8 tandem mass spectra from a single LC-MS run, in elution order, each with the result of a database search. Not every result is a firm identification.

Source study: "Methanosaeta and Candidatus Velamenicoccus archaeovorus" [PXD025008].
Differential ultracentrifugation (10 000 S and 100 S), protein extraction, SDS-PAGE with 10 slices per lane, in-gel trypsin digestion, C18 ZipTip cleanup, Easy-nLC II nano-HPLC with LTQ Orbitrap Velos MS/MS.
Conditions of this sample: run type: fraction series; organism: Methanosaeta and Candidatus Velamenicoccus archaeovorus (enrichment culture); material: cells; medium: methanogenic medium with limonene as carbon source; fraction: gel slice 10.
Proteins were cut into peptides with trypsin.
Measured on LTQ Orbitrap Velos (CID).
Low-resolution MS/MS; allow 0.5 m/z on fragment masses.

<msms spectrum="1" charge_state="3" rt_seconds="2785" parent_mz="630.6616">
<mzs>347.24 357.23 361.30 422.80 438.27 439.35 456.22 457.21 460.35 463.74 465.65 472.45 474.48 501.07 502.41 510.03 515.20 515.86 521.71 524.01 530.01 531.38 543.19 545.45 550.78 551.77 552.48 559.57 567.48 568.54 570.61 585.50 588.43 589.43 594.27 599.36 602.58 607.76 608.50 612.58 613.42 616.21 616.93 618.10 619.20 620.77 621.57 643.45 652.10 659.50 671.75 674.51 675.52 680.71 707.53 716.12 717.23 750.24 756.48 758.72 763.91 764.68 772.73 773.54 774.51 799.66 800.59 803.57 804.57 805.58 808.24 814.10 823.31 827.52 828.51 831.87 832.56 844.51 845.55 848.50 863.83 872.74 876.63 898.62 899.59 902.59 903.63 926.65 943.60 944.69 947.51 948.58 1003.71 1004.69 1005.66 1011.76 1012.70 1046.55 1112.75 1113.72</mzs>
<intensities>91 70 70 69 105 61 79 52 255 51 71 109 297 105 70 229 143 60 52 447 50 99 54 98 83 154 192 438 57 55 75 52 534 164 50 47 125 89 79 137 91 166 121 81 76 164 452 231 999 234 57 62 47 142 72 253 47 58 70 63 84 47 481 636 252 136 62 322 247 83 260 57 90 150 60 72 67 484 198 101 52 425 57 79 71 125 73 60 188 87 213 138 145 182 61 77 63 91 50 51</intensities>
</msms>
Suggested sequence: GRELNYDVVANAGALAEK
Conf.: 99%
Chemical formula: C81H132N24O28; Mass error: -0.7 ppm; Bonds covered: 11 of 17; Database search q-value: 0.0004; Observed mass: 1888.963 Da; Stretches of unproven order: G1-D7
Peak annotations: 347.24 [y3], 460.35 [y4], 531.38 [y5], 588.43 [y6], 659.50 [y7], 773.54 [y8], 844.51 [y9], 422.80 [y9 2+], 943.60 [y10], 472.45 [y10 2+], 848.50 [b7], 947.51 [b8], 474.48 [b8 2+], 1046.55 [b9], 524.01 [b9 2+], 559.57 [b10 2+], 652.10 [b12 2+], 680.71 [b13 2+], 716.12 [b14 2+], 772.73 [b15 2+], 808.24 [b16 2+], 872.74 [b17 2+], 756.48 [y8-NH3], 827.52 [y9-NH3], 438.27 [b4-H2O], 589.43 [y6 isotope], 828.51 [y9-NH3 isotope], 845.55 [y9 isotope], 944.69 [y10 isotope], 948.58 [b8 isotope]

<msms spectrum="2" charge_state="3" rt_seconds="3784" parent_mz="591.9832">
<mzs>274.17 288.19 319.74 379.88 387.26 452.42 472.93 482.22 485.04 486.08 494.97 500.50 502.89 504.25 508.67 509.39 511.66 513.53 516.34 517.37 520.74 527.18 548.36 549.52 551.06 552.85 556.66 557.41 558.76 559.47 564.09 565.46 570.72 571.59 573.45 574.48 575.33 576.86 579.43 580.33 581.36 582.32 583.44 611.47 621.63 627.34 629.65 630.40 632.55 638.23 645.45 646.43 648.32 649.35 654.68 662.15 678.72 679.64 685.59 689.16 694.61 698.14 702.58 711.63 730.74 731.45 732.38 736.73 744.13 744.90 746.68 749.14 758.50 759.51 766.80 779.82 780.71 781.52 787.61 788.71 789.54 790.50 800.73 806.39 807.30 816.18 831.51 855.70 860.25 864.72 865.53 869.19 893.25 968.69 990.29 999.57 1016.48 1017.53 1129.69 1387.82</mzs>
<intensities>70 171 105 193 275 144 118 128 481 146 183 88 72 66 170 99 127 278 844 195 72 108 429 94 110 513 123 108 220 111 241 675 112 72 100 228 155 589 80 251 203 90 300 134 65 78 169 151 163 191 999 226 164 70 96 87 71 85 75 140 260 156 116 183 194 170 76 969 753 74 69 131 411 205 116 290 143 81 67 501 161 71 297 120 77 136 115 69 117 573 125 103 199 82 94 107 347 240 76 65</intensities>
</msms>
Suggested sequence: VVDGNYTGPILEEVIR
Conf.: 99%
Chemical formula: C79H128N20O26; Mass error: -1.7 ppm; Bonds covered: 11 of 15; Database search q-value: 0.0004; Observed mass: 1772.928 Da; Stretches of unproven order: D3-G4, N5-Y6, I15-R16
Peak annotations: 288.19 [y2], 387.26 [y3], 516.34 [y4], 758.50 [y6], 379.88 [y6 2+], 968.69 [y8], 485.04 [y8 2+], 513.53 [y9 2+], 564.09 [y10 2+], 702.58 [y12 2+], 788.71 [y14 2+], 648.32 [b6], 806.39 [b8], 452.42 [b9 2+], 1016.48 [b10], 508.67 [b10 2+], 1129.69 [b11], 565.46 [b11 2+], 1387.82 [b13], 694.61 [b13 2+], 744.13 [b14 2+], 627.34 [y5-H2O], 504.25 [y9-H2O 2+], 685.59 [b13-H2O 2+], 645.45 [y5 or y11 2+], 517.37 [y4 isotope], 649.35 [b6 isotope], 759.51 [y6 isotope], 807.30 [b8 isotope], 1017.53 [b10 isotope]

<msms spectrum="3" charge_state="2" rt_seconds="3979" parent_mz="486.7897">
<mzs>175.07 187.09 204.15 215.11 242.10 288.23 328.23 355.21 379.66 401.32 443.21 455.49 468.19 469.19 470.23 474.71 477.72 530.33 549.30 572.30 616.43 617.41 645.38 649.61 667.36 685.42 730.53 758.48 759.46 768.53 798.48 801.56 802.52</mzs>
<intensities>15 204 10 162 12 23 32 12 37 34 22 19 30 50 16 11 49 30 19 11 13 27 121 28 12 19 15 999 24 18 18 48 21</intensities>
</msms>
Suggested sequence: TILDELIR
Conf.: 99%
Chemical formula: C43H77N11O14; Mass error: -0.3 ppm; Bonds covered: 6 of 7; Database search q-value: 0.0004; Observed mass: 971.565 Da; Stretches of unproven order: T1-I2
Peak annotations: 288.23 [y2], 401.32 [y3], 530.33 [y4], 645.38 [y5], 758.48 [y6], 379.66 [y6 2+], 215.11 [b2], 328.23 [b3], 443.21 [b4], 572.30 [b5], 685.42 [b6], 798.48 [b7], 187.09 [a2], 477.72 [parent-H2O 2+], 759.46 [y6 isotope]

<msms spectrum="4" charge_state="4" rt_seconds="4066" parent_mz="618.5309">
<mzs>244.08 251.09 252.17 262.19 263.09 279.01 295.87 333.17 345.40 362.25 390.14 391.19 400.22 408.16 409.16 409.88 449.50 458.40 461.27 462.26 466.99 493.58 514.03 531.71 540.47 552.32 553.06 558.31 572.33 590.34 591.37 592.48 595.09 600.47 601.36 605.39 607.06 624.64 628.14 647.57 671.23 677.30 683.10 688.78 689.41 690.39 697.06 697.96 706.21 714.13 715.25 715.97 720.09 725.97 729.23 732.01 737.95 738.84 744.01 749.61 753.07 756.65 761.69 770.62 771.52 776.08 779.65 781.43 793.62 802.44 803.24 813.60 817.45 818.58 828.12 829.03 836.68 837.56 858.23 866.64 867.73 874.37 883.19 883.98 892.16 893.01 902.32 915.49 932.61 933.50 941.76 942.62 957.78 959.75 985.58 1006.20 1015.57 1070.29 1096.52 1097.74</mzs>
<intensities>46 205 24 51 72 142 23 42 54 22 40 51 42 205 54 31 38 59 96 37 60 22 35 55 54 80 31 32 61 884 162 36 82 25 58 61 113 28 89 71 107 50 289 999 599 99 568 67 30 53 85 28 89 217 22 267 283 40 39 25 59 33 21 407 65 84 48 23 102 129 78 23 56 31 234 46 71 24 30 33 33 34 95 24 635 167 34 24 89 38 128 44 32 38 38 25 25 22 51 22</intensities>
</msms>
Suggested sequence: DYEPLYHPDYVFDQVEQADK
Conf.: 99%
Chemical formula: C113H155N25O38; Mass error: -0.8 ppm; Bonds covered: 12 of 19; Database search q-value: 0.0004; Observed mass: 2470.094 Da; Stretches of unproven order: D1-Y2, P4-Y6, H7-P8, D9-V11, D19-K20
Peak annotations: 262.19 [y2], 333.17 [y3], 461.27 [y4], 590.34 [y5], 689.41 [y6], 817.45 [y7], 688.78 [y17 3+], 732.01 [y18 3+], 279.01 [b2], 408.16 [b3], 781.43 [b6], 1015.57 [b8], 697.06 [b11 2+], 770.62 [b12 2+], 828.12 [b13 2+], 892.16 [b14 2+], 941.76 [b15 2+], 572.33 [y5-H2O], 720.09 [y12-H2O 2+], 390.14 [b3-H2O], 251.09 [a2], 932.61 [y8 or b15-H2O 2+], 409.16 [b3 isotope], 462.26 [y4 isotope], 591.37 [y5 isotope], 690.39 [y6 isotope], 818.58 [y7 isotope]

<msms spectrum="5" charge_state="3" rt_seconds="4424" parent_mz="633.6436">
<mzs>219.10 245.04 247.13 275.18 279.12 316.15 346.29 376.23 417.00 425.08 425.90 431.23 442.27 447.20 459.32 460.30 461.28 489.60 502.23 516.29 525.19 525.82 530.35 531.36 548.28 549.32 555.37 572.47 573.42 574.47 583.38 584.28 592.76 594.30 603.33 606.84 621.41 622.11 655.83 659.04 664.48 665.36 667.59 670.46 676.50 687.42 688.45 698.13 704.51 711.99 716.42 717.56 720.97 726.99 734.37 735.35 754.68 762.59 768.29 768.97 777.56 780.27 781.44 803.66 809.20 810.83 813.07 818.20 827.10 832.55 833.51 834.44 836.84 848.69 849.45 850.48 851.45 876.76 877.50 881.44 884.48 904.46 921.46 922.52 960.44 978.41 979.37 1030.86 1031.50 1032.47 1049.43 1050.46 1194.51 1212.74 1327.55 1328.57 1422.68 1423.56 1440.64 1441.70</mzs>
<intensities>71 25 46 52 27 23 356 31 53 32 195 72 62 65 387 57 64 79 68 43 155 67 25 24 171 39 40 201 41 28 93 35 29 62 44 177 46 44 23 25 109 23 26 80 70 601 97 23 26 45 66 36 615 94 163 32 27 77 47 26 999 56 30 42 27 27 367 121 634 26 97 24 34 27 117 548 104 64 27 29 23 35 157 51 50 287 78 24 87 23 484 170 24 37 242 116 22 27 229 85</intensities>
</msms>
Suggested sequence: FVEATWDEAYDLIAQK
Conf.: 99%
Chemical formula: C88H127N19O28; Mass error: -0.4 ppm; Bonds covered: 13 of 15; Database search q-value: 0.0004; Observed mass: 1897.909 Da; Stretches of unproven order: F1-V2, Q15-K16
Peak annotations: 275.18 [y2], 346.29 [y3], 459.32 [y4], 572.47 [y5], 687.42 [y6], 850.48 [y7], 425.90 [y7 2+], 921.46 [y8], 461.28 [y8 2+], 583.38 [y10 2+], 676.50 [y11 2+], 726.99 [y12 2+], 827.10 [y14 2+], 247.13 [b2], 376.23 [b3], 447.20 [b4], 548.28 [b5], 734.37 [b6], 849.45 [b7], 978.41 [b8], 1049.43 [b9], 525.19 [b9 2+], 606.84 [b10 2+], 1327.55 [b11], 664.48 [b11 2+], 1440.64 [b12], 720.97 [b12 2+], 777.56 [b13 2+], 813.07 [b14 2+], 442.27 [y4-NH3], 555.37 [y5-NH3], 670.46 [y6-NH3], 833.51 [y7-NH3], 530.35 [b5-H2O], 716.42 [b6-H2O], 960.44 [b8-H2O], 1031.50 [b9-H2O], 1194.51 [b10-H2O], 1422.68 [b12-H2O], 460.30 [y4 isotope], 549.32 [b5 isotope], 573.42 [y5 isotope], 688.45 [y6 isotope], 717.56 [b6-H2O isotope], 735.35 [b6 isotope], 834.44 [y7-NH3 isotope], 851.45 [y7 isotope], 922.52 [y8 isotope], 979.37 [b8 isotope], 1032.47 [b9-H2O isotope], 1328.57 [b11 isotope], 1441.70 [b12 isotope]

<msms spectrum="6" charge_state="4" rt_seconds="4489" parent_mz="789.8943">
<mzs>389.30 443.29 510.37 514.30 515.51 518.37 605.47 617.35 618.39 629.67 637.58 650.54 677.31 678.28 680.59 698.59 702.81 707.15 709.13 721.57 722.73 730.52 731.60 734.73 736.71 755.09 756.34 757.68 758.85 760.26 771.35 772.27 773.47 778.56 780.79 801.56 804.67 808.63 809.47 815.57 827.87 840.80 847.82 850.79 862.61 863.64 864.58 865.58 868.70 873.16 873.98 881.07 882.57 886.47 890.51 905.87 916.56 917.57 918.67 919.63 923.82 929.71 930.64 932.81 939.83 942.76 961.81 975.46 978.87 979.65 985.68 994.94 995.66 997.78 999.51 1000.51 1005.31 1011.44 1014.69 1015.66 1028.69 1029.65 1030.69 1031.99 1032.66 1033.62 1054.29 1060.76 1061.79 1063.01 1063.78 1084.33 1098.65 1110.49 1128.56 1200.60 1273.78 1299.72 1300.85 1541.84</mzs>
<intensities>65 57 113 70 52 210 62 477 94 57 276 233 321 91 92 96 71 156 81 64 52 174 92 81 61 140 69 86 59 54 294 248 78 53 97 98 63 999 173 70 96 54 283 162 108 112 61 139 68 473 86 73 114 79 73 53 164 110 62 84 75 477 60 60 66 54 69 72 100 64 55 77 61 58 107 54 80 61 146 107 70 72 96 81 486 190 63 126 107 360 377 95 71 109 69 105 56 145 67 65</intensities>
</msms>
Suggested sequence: AEEIAYGQGLPAVIEPNMPM[Oxidation]IDAIVEDVR
Conf.: 90%
Also possible: AEEIAYGQGLPAVIEPNM[Oxidation]PMIDAIVEDVR - 5%
Chemical formula: C138H222N34O46S2; Mass error: -1.2 ppm; Bonds covered: 19 of 28; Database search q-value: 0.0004; Observed mass: 3155.548 Da; Stretches of unproven order: A1-I4, G7-Q8, P16-M18, P19-M20, D27-R29
Peak annotations (first sequence): 389.30 [y3], 518.37 [y4], 617.35 [y5], 730.52 [y6], 801.56 [y7], 916.56 [y8], 1029.65 [y9], 1273.78 [y11], 637.58 [y11 2+], 808.63 [y14 2+], 873.16 [y15 2+], 929.71 [y16 2+], 1014.69 [y18 2+], 1063.01 [y19 2+], 443.29 [b4], 514.30 [b5], 677.31 [b6], 862.61 [b8], 919.63 [b9], 1032.66 [b10], 1200.60 [b12], 1299.72 [b13], 650.54 [b13 2+], 707.15 [b14 2+], 1541.84 [b15], 771.35 [b15 2+], 618.39 [y5 isotope], 678.28 [b6 isotope], 731.60 [y6 isotope], 917.57 [y8 isotope], 1033.62 [b10 isotope], 1300.85 [b13 isotope]

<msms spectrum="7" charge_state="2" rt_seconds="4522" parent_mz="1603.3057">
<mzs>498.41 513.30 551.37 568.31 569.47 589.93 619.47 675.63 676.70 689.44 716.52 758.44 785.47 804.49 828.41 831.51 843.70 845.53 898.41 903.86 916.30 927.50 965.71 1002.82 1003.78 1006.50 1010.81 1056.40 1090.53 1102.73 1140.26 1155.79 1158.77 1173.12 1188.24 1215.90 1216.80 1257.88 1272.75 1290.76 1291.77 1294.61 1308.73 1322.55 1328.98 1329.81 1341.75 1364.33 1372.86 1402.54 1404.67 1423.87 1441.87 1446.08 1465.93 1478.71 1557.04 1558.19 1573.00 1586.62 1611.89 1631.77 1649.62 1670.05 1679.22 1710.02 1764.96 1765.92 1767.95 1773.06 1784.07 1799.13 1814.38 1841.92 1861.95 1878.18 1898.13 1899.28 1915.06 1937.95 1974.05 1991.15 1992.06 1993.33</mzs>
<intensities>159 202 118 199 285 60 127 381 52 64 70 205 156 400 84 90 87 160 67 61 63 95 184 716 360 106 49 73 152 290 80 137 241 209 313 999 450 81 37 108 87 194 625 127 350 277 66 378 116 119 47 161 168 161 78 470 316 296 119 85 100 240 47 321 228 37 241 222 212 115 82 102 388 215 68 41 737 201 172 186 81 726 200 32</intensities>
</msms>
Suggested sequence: DEAFLSSLAPNYGGNLDIIGGVVVESGDGALR
Conf.: 90%
Chemical formula: C140H221N37O49; Mass error: +0.9 ppm; Bonds covered: 12 of 31; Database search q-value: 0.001; Observed mass: 3204.597 Da; Stretches of unproven order: D1-A3, F4-Y12, G21-V22, S26-R32
Peak annotations: 675.63 [y7], 804.49 [y8], 1002.82 [y10], 1158.77 [y12], 1215.90 [y13], 1328.98 [y14], 1441.87 [y15], 1557.04 [y16], 1670.05 [y17], 1784.07 [y18], 1898.13 [y20], 1446.08 [y29 2+], 1308.73 [b12], 1764.96 [b17], 1878.18 [b18], 1991.15 [b19], 1423.87 [y15-H2O], 845.53 [b8-H2O], 1290.76 [b12-H2O], 1404.67 [b14-H2O], 1974.05 [b19-NH3], 676.70 [y7 isotope], 1003.78 [y10 isotope], 1216.80 [y13 isotope], 1329.81 [y14 isotope], 1558.19 [y16 isotope], 1765.92 [b17 isotope], 1899.28 [y20 isotope], 1992.06 [b19 isotope]

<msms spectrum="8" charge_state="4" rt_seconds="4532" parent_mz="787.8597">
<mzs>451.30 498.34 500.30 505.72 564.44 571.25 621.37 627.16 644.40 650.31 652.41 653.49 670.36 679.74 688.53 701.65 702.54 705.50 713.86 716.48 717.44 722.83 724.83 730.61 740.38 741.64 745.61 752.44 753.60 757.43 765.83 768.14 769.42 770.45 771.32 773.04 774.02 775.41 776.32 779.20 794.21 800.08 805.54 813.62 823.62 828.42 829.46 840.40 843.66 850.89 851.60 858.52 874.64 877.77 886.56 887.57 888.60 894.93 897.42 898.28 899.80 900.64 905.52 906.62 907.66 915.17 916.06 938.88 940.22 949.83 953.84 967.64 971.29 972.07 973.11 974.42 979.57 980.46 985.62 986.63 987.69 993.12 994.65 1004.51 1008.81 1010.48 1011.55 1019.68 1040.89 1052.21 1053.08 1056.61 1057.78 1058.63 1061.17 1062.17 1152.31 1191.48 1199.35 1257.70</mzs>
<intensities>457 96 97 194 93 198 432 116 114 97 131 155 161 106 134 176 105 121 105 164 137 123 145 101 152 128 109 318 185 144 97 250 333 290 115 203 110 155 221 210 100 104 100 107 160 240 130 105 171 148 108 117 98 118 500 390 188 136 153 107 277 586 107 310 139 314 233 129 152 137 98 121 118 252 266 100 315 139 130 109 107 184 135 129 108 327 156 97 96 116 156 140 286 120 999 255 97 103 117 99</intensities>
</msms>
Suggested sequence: NAMNAAALASIYEQIGEMEM[Oxidation]GNAMGIFER
Conf.: 75%
Also possible: NAMNAAALASIYEQIGEMEMGNAM[Oxidation]GIFER - 20%
Observed mass: 3147.410 Da
Peak annotations (first sequence): 451.30 [y3], 564.44 [y4], 621.37 [y5], 752.44 [y6], 850.89 [y15 2+], 915.17 [y16 2+], 979.57 [y17 2+], 1061.17 [y18 2+], 644.40 [b7], 757.43 [b8], 828.42 [b9], 724.83 [b14 2+], 874.64 [b17 2+], 1004.51 [b19 2+], 740.38 [b8-NH3], 897.42 [b10-H2O], 1010.48 [b11-H2O], 753.60 [y6 isotope], 829.46 [b9 isotope], 898.28 [b10-H2O isotope]